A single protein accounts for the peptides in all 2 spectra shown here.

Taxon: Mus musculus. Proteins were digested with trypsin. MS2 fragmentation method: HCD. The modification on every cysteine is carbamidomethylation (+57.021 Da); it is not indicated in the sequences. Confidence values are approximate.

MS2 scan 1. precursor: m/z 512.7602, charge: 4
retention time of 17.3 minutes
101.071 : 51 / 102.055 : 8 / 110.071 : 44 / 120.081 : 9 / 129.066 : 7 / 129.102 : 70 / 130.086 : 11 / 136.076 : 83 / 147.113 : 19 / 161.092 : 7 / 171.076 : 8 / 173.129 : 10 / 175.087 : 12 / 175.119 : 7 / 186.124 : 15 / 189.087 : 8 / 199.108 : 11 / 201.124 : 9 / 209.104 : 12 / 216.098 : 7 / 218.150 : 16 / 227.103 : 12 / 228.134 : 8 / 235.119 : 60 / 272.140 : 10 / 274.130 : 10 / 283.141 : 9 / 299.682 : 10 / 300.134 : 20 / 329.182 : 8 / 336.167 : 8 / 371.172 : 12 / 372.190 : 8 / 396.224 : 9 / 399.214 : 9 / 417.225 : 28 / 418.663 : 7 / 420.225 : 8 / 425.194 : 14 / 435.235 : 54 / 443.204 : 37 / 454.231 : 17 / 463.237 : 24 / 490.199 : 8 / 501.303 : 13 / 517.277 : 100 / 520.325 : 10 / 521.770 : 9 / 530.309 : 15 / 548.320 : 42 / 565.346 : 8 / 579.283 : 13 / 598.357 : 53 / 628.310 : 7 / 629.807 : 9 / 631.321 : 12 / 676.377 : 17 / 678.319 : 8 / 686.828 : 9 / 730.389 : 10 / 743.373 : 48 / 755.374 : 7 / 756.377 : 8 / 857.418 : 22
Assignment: HPTVLQNTDGKNPEPW[+15.9949]AK
Assignment confidence: 85%
Runners-up: HPTVLQNTDGKNPEP[+15.9949]WAK, 5%
Positional isomers that this scan does not fully resolve.
Interpreted peaks, taking the likeliest candidate:
101.071 : 51 imm Q / 102.055 : 8 imm E / 110.071 : 44 imm H / 120.081 : 9 ? / 129.066 : 7 ? / 129.102 : 70 y1-H2O / 130.086 : 11 y1-NH3 / 136.076 : 83 ? / 147.113 : 19 y1 / 161.092 : 7 ? / 171.076 : 8 ? / 173.129 : 10 ? / 175.087 : 12 ? / 175.119 : 7 ? / 186.124 : 15 int GK / 189.087 : 8 ? / 199.108 : 11 int PT / 201.124 : 9 y2-NH3 / 209.104 : 12 ? / 216.098 : 7 int NT / 218.150 : 16 y2 / 227.103 : 12 int PE / 228.134 : 8 ? / 235.119 : 60 b2 / 272.140 : 10 int PW[+15.9949]-CO / 274.130 : 10 ? / 283.141 : 9 ? / 299.682 : 10 ? / 300.134 : 20 int PW[+15.9949] / 329.182 : 8 ? / 336.167 : 8 b3 / 371.172 : 12 int PW[+15.9949]A / 372.190 : 8 y6²⁺ / 396.224 : 9 ? / 399.214 : 9 ? / 417.225 : 28 b4-H2O / 418.663 : 7 ? / 420.225 : 8 y3 / 425.194 : 14 ? / 435.235 : 54 b4 / 443.204 : 37 ? / 454.231 : 17 y16⁴⁺ / 463.237 : 24 ? / 490.199 : 8 ? / 501.303 : 13 ? / 517.277 : 100 y4 / 520.325 : 10 a5 / 521.770 : 9 y9²⁺ / 530.309 : 15 b5-H2O / 548.320 : 42 b5 / 565.346 : 8 ? / 579.283 : 13 y10²⁺ / 598.357 : 53 ? / 628.310 : 7 y5-H2O / 629.807 : 9 y11²⁺ / 631.321 : 12 ? / 676.377 : 17 b6 / 678.319 : 8 y12-NH3²⁺ / 686.828 : 9 y12²⁺ / 730.389 : 10 ? / 743.373 : 48 y6 / 755.374 : 7 ? / 756.377 : 8 ? / 857.418 : 22 y7

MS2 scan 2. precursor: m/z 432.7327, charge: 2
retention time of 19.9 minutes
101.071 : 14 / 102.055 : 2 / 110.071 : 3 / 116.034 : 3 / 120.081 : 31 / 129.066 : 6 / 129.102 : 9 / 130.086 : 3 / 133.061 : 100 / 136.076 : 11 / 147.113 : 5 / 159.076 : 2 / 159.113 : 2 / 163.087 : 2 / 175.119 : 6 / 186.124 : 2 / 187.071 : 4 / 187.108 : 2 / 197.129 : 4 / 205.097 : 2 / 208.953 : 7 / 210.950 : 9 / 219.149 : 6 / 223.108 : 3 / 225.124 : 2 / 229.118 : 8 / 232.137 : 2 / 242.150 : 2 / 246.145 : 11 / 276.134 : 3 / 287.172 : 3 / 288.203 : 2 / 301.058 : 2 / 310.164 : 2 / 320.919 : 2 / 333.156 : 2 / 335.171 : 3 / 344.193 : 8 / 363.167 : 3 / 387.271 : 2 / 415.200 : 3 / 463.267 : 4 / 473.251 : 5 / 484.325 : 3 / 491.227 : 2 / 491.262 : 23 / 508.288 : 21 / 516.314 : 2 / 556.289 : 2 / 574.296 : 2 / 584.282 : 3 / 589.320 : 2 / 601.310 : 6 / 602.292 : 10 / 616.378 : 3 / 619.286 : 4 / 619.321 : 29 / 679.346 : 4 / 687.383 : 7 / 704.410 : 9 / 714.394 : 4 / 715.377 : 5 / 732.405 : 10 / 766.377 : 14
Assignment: KGTGFQLN
Assignment confidence: 99%
Interpreted peaks:
101.071 : 14 imm Q / 102.055 : 2 ? / 110.071 : 3 ? / 116.034 : 3 y1-NH3 / 120.081 : 31 imm F / 129.066 : 6 ? / 129.102 : 9 ? / 130.086 : 3 ? / 133.061 : 100 y1 / 136.076 : 11 ? / 147.113 : 5 ? / 159.076 : 2 int GT / 159.113 : 2 ? / 163.087 : 2 ? / 175.119 : 6 ? / 186.124 : 2 b2 / 187.071 : 4 ? / 187.108 : 2 ? / 197.129 : 4 ? / 205.097 : 2 int GF / 208.953 : 7 ? / 210.950 : 9 ? / 219.149 : 6 ? / 223.108 : 3 ? / 225.124 : 2 ? / 229.118 : 8 y2-NH3 / 232.137 : 2 ? / 242.150 : 2 int QL / 246.145 : 11 y2 / 276.134 : 3 int FQ / 287.172 : 3 b3 / 288.203 : 2 ? / 301.058 : 2 ? / 310.164 : 2 b6²⁺ / 320.919 : 2 ? / 333.156 : 2 int GFQ / 335.171 : 3 ? / 344.193 : 8 b4 / 363.167 : 3 int GTGF / 387.271 : 2 ? / 415.200 : 3 ? / 463.267 : 4 a5 / 473.251 : 5 b5-H2O / 484.325 : 3 ? / 491.227 : 2 ? / 491.262 : 23 b5 / 508.288 : 21 ? / 516.314 : 2 ? / 556.289 : 2 ? / 574.296 : 2 ? / 584.282 : 3 ? / 589.320 : 2 ? / 601.310 : 6 b6-H2O / 602.292 : 10 b6-NH3 / 616.378 : 3 ? / 619.286 : 4 ? / 619.321 : 29 b6 / 679.346 : 4 y6 / 687.383 : 7 ? / 704.410 : 9 a7 / 714.394 : 4 b7-H2O / 715.377 : 5 b7-NH3 / 732.405 : 10 b7 / 766.377 : 14 ?

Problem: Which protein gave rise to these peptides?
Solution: Inhibitor of carbonic anhydrase (Inhca, Q9DBD0).

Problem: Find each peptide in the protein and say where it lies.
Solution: KGTGFQLN (122-129), HPTVLQNTDGKNPEPWAK (557-574).

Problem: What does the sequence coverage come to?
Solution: The covered part amounts to 26 of 700 residues (4%).